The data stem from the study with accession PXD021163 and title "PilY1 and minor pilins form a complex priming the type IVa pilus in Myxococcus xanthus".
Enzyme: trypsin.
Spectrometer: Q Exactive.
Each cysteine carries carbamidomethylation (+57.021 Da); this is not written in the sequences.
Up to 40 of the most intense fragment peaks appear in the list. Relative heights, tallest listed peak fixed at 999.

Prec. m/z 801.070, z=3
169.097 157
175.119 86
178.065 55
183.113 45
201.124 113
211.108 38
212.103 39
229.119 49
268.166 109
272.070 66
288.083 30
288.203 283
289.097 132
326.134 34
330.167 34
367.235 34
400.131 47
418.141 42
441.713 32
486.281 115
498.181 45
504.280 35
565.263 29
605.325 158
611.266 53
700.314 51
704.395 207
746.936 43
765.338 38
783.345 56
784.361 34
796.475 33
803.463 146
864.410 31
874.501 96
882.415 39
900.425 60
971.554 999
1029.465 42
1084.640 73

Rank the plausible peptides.
EVDN[+0.9840]GLATVECQLPAVVTTDLR (fairly high, 95%)

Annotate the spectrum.
169.10 [internal-PA], 175.12 [y1], 201.12 [a2], 211.11 [b2-H2O], 229.12 [b2], 268.17 [internal-PAV], 288.08 [internal-DN[+0.9840]G], 288.20 [y2], 289.10 [internal-CQ], 326.13 [b3-H2O], 330.17 [internal-TVE], 367.24 [internal-PAVV], 400.13 [internal-ECQ-H2O], 418.14 [internal-ECQ], 486.28 [y9(2+)], 498.18 [b5-H2O], 504.28 [y4], 605.33 [y5], 611.27 [b6-H2O], 700.31 [b7], 704.40 [y6], 803.46 [y7], 874.50 [y8], 882.42 [b9-H2O], 900.43 [b9], 971.55 [y9], 1084.64 [y10]

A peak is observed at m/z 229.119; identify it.
It is b2 at m/z 229.119: the first 2 residues (EV), charge 1+.